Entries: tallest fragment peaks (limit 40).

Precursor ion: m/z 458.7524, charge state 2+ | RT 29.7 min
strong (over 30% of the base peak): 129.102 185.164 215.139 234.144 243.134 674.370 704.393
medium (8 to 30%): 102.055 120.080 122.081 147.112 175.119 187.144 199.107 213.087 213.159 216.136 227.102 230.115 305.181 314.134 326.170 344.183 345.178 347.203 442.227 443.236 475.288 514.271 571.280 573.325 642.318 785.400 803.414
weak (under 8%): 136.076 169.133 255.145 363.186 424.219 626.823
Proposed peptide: IETLPESK
Chance of being right: 99%
Competing matches: none
PTMs: none
Precursor mass error: -1.2 ppm
Explained intensity: 63%
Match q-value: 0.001
Protein: Isocitrate dehydrogenase [NADP] (icdA, Q1LGX5)
Protein positions: 306-313
Measured neutral mass: 915.490 Da
Order taken from the database: L4-P5
Peak identities: immonium E 102.055, y1-H2O 129.102, y1 147.112, PE-CO internal 199.107, a2 215.139, y2-H2O 216.136, PE internal 227.102, y2 234.144, b2 243.134, PES internal 314.134, b3-H2O 326.170, b3 344.183, y3-H2O 345.178, y3 363.186, y4-H2O 442.227, y5 573.325, y6 674.370, y7-H2O 785.400, y7 803.414

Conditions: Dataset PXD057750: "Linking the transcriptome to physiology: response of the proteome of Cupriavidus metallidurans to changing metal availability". The analysed material came from Cupriavidus metallidurans CH34. Sample details: medium: Tris-buffered mineral salt medium with sodium gluconate. Digestion was done with trypsin. The measurements used Orbitrap Exploris 480 as the mass spectrometer and HCD for fragmentation.